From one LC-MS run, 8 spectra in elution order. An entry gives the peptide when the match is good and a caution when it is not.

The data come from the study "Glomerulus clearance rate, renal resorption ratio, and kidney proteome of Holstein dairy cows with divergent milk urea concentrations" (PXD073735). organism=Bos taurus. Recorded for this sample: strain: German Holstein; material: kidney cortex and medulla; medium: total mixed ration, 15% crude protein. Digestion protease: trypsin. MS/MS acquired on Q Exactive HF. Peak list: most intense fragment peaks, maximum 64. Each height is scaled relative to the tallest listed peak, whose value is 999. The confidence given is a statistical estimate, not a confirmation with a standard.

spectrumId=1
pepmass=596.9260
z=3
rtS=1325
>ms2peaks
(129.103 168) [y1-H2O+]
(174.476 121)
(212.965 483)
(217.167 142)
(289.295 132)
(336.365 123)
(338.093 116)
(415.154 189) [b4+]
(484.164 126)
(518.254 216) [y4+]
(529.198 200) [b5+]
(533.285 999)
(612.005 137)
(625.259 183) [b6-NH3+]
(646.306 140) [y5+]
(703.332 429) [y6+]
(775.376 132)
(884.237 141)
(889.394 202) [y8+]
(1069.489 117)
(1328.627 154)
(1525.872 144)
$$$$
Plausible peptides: {"NN(+0.98)GQNLEEDAGQNEQK": 0.70, "N(+0.98)NGQNLEEDAGQNEQK": 0.15}
Observed mass: 1787.756 Da

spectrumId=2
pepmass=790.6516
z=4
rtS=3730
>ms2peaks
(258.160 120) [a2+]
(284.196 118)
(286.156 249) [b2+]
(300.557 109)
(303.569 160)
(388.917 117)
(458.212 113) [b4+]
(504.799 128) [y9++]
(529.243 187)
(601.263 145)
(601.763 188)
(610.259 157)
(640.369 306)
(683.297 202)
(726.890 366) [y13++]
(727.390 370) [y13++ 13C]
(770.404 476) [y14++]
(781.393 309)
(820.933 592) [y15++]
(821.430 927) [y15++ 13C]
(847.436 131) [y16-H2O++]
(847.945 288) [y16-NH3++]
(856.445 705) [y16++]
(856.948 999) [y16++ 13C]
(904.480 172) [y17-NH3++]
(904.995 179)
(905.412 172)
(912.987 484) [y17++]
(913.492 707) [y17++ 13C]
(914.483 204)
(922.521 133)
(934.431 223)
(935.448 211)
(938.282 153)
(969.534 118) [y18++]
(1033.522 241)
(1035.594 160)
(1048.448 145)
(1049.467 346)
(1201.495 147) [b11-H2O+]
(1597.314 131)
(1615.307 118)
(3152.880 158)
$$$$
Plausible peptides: {"VWGDTQESSQTLLATSC(+71.04)GNVAPRPITTPR selected as M+3": 0.90}
Modified residues: propionamide on C17
Bond coverage: 9 of 28
Observed mass: 3158.577 Da (M+3 peak)
Stretches of unproven order: V1-W2, G3-D4, T5-T11, C17-V20, A21-R29

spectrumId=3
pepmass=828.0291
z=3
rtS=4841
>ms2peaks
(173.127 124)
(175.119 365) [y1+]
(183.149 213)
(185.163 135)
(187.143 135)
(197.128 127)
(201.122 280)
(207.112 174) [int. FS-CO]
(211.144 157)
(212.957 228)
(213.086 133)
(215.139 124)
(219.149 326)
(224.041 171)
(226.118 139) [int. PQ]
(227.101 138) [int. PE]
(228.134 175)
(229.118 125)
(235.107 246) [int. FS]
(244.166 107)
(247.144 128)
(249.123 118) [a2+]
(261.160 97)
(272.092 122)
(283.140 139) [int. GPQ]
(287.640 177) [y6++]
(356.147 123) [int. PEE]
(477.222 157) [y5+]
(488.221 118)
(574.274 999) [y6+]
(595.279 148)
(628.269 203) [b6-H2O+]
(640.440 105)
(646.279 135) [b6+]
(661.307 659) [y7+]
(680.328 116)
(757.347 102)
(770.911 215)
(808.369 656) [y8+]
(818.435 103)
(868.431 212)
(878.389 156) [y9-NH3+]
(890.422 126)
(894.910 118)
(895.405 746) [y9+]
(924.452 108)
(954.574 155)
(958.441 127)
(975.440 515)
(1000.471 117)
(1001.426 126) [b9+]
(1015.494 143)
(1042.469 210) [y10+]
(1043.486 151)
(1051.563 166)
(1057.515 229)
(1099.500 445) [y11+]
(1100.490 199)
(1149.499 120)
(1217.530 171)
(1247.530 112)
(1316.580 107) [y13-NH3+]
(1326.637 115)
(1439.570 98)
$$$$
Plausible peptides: {"FEGPQSPEEFSFGFSFSPGGGMR selected as M+1": 0.90}
Modified residues: none
Bond coverage: 10 of 22
Observed mass: 2481.065 Da (M+1 peak)
Stretches of unproven order: F1-S6, P7-E9, F10-F12, G19-M22

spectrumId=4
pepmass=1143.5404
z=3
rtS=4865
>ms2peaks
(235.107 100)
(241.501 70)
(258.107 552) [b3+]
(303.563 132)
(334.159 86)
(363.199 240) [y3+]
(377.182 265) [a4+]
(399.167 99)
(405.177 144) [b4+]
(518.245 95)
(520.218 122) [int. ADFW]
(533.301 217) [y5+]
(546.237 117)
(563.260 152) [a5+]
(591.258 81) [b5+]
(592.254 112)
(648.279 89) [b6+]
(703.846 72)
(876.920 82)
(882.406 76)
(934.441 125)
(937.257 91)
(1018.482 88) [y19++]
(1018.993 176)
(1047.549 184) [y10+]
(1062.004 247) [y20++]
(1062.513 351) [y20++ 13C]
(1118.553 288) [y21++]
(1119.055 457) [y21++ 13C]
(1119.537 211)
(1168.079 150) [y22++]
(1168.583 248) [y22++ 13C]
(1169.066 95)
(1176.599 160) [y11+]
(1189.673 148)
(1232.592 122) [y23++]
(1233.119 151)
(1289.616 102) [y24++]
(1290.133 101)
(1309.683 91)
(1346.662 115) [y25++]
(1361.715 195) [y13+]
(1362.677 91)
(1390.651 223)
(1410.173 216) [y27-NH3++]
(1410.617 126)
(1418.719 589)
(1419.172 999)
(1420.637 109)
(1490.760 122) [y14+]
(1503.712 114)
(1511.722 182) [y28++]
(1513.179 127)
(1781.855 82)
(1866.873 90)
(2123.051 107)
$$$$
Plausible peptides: {"AADFWGSNNEVLSGLDMEEGKEGGTWLGISTR selected as M+2": 0.65, "AADFWGSN(+0.98)NEVLSGLDMEEGKEGGTWLGISTR selected as M+1": 0.20, "AADFWGSNN(+0.98)EVLSGLDMEEGKEGGTWLGISTR selected as M+1": 0.15}
Observed mass: 3427.599 Da (M+2 peak)

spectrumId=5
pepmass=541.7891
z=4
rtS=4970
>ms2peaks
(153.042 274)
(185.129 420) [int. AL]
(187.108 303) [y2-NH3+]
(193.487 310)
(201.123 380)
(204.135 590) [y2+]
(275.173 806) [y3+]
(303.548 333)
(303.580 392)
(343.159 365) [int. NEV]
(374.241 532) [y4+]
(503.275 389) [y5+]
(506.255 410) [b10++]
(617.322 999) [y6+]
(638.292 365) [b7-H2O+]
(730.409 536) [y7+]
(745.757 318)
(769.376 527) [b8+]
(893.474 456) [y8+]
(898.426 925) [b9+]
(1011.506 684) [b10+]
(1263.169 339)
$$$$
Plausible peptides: {"GTTHSTALELFLYLNEVAGK": 0.99}
Modified residues: none
Error: +2.8 ppm
Bond coverage: 10 of 19
Observed mass: 2163.127 Da
Stretches of unproven order: G1-L8, F11-L12, G19-K20

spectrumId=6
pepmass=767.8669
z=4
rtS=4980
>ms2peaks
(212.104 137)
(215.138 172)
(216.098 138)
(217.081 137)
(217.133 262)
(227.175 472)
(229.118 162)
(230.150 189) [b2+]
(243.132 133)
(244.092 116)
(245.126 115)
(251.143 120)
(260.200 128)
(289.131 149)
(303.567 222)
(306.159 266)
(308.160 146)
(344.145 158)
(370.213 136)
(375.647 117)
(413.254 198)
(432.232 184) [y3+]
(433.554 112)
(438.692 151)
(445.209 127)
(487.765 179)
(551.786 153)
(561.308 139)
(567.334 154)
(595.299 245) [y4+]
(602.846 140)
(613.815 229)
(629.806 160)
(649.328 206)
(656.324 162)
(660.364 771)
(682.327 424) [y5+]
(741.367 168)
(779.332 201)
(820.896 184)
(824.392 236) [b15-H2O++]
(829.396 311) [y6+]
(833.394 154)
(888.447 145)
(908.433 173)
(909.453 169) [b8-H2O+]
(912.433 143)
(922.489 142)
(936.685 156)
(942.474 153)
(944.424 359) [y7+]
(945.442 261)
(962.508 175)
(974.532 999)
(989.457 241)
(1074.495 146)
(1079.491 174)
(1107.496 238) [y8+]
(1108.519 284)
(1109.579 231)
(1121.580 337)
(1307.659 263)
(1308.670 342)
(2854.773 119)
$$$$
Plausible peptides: {"TKPPVQEM(+15.99)VDELQGPFFYDFSYWAR selected as M+2": 0.85}
Modified residues: oxidation on M8
Bond coverage: 7 of 24
Observed mass: 3067.438 Da (M+2 peak)
Stretches of unproven order: T1-K2, P3-F17, W23-R25

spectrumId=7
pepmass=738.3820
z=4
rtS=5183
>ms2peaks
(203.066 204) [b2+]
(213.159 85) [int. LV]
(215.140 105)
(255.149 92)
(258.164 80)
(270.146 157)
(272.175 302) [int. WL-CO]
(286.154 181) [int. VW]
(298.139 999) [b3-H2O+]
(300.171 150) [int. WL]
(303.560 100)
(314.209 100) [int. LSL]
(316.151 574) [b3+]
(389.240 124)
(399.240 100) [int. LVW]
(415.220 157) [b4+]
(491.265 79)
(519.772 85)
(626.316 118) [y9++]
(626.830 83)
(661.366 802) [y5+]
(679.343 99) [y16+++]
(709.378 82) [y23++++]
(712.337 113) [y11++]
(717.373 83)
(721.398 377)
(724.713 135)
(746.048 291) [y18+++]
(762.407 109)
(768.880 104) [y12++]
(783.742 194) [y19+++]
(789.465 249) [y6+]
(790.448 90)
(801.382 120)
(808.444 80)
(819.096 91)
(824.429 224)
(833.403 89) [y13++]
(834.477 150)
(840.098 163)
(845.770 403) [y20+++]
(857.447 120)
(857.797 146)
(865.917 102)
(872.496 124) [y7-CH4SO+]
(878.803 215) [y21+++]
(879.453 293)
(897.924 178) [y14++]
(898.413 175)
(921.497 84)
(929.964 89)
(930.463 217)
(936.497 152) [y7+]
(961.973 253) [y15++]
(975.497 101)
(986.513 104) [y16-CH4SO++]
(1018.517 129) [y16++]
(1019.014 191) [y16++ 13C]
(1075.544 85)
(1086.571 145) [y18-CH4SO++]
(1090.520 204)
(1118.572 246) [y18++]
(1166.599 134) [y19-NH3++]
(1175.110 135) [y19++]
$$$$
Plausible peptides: {"DSLVWLSLIKEELGDEWM(+15.99)KPELFR selected as M+1": 0.98}
Modified residues: oxidation on M18
Bond coverage: 16 of 23
Observed mass: 2949.499 Da (M+1 peak)
Stretches of unproven order: S7-L8, G14-D15, E16-W17, P20-R24

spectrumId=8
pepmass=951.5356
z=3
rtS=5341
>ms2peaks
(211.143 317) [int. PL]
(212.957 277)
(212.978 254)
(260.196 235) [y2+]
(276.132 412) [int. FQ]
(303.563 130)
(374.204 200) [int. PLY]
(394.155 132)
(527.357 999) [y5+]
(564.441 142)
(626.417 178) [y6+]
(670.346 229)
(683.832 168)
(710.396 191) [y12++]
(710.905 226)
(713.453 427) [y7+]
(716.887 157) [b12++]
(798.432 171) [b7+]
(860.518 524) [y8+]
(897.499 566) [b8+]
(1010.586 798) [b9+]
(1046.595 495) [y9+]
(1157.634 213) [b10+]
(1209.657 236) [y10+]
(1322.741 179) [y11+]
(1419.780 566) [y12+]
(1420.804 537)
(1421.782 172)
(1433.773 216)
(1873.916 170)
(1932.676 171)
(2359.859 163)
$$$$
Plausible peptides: {"KLQEAN(+0.98)LVIFQFPLYWFSVPAVLK selected as M+1": 0.70, "KLQ(+0.98)EANLVIFQFPLYWFSVPAVLK selected as M+1": 0.20}
Observed mass: 2851.585 Da (M+1 peak)